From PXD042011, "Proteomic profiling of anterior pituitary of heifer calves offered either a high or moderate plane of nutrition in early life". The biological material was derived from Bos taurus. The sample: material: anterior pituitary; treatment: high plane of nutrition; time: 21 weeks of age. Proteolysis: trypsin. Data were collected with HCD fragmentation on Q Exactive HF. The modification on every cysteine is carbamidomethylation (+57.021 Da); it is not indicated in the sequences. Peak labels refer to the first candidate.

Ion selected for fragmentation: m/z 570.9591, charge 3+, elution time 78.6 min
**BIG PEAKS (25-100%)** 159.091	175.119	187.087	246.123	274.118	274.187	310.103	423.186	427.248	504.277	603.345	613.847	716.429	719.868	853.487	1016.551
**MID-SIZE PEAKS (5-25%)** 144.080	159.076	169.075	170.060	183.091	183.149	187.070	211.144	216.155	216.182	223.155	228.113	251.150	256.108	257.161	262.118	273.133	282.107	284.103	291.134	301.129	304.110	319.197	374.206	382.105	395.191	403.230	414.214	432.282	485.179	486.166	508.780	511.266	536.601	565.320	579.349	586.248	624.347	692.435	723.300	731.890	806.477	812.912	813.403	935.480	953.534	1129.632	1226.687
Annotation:
175.119  y1
274.187  y2
403.230  y3
504.277  y4
603.345  y5
716.429  y6
853.487  y7
427.248  y7²⁺
1016.551  y8
508.780  y8²⁺
1129.632  y9
565.320  y9²⁺
1226.687  y10
613.847  y10²⁺
274.118  b2
485.179  b4
257.161  y2-NH3
256.108  b2-H2O
246.123  a2
183.149  int. PL-CO
211.144  int. PL
223.155  int. HL-CO
251.150  int. HL
273.133  int. WN-CO
301.129  int. WN
374.206  int. PLY
414.214  int. LYH
511.266  int. PLYH
624.347  int. PLYHL
159.091  Imm-W
Best candidate: SWND[Dehydrated]PLYHLVTEVR (85%); alternatively S[Dehydrated]WNDPLYHLVTEVR (5%)
The site of the modification is ambiguous.
Formula: C79H115N21O22; Calculated monoisotopic mass: 1709.8526 Da; Error: +1.7 ppm; Cleavages seen: 11 of 13; Precursor neutral mass: 1709.855 Da